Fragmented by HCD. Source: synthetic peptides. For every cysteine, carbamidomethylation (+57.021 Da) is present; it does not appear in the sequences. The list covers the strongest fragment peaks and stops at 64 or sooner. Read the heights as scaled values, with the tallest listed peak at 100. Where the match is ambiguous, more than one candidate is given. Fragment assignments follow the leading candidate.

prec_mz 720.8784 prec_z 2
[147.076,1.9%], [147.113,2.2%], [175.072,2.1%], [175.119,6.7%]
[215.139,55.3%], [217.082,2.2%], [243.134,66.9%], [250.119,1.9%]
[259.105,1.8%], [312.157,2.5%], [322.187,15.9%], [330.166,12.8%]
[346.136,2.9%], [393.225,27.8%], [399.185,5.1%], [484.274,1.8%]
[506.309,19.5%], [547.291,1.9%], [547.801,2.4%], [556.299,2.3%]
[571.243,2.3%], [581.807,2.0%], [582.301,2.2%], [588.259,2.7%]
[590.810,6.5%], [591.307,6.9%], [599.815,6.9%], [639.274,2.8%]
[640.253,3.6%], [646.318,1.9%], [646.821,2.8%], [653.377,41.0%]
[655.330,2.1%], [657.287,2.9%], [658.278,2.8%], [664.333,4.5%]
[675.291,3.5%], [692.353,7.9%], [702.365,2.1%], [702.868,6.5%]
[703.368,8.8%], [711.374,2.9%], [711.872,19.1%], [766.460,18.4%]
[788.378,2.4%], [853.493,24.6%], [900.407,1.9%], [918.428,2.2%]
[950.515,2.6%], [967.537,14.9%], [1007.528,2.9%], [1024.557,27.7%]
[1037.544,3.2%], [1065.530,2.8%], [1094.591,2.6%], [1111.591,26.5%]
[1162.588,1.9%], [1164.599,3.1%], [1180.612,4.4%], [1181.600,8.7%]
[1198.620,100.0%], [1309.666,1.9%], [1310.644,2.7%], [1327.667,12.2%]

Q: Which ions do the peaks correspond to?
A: 175.119 -> y1; 322.187 -> y2; 393.225 -> y3; 506.309 -> y4; 653.377 -> y5; 766.460 -> y6; 853.493 -> y7; 967.537 -> y8; 484.274 -> y8(2+); 1024.557 -> y9; 1111.591 -> y10; 556.299 -> y10(2+); 1198.620 -> y11; 599.815 -> y11(2+); 1327.667 -> y12; 664.333 -> y12(2+); 243.134 -> b2; 330.166 -> b3; 588.259 -> b6; 675.291 -> b7; 788.378 -> b8; 950.515 -> y8-17; 1007.528 -> y9-17; 547.291 -> y10-18(2+); 1180.612 -> y11-18; 1181.600 -> y11-17; 590.810 -> y11-18(2+); 1310.644 -> y12-17; 655.330 -> y12-18(2+); 312.157 -> b3-18; 399.185 -> b4-18; 657.287 -> b7-18; 918.428 -> b9-17; 215.139 -> a2; 711.872 -> prec-18(2+); 147.076 -> int. SS-28; 175.072 -> int. SS; 217.082 -> int. ES; 259.105 -> int. SGN; 346.136 -> int. SSGN; 591.307 -> y11-18(2+) isotope

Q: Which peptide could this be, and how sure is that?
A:
  IESSGNSLFLAFR [firm, 99%]

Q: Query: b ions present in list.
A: b2, b3, b6, b7 and b8.

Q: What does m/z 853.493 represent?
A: The identity of the m/z 853.493 peak is y7: the last 7 residues (SLFLAFR), charge 1+.